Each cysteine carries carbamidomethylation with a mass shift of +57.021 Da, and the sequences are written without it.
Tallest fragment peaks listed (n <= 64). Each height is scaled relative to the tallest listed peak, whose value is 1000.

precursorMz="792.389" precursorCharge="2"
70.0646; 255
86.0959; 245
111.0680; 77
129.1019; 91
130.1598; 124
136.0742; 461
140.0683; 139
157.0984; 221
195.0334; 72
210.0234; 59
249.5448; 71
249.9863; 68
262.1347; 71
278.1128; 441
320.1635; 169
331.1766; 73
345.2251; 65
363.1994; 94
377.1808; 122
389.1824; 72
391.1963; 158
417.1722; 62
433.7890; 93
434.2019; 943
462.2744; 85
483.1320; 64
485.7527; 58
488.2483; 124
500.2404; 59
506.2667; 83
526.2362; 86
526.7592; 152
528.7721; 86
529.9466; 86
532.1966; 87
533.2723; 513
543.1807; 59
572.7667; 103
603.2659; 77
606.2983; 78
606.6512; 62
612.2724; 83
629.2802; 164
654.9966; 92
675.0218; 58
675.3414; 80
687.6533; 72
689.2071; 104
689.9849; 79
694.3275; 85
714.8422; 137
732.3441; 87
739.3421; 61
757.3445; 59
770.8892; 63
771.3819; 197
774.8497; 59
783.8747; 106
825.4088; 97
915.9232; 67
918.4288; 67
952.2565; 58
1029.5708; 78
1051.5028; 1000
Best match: [+43.0058]-LYNVPEPVEHTDK
Estimated probability: 85%
PTMs: carbamylation on the N-terminus | Theoretical neutral mass: 1582.7627 Da | Intensity explained: 56% | Cleavages seen: 8 of 12 | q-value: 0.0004 | Protein: NADH dehydrogenase, subunit L (Ubiquinone) (nuoL, I3R392) | Location: 573-585 | Organism: Haloferax mediterranei | Order not fixed by the main ion series: P5-E6, P7-V8, H10-T11, D12-K13
What each peak is: y2 = 262.1347 | y4 = 500.2404 | y5 = 629.2802 | y7 = 825.4088 | y9 = 1051.5028 | b1 = 157.0984 | b2 = 320.1635 | b3 = 434.2019 | b4 = 533.2723 | y5-NH3 = 612.2724 | b3-NH3 = 417.1722 | a1 = 129.1019 | p-NH3^2+ = 783.8747 | int(YN) = 278.1128 | int(YNV) = 377.1808 | imm P = 70.0646 | imm L/I = 86.0959 | imm Y = 136.0742

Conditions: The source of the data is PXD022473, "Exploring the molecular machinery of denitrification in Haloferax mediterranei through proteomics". Sample: Haloferax mediterranei ATCC 33500. Conditions of this sample: strain: R-4 (ATCC 33500); material: membrane fraction (detergent micelles); genotype: wild type; treatment: anaerobic with 50 mM nitrate (denitrifying); time: 6 days anaerobic incubation; medium: 20% salt water with 0.5% yeast extract; extract: Triton X-100 solubilised membrane proteins; method: reversed-phase peptide LC, positive ESI QTOF, Auto MS/MS. For digestion, trypsin was used. Peptide fragmentation: CID.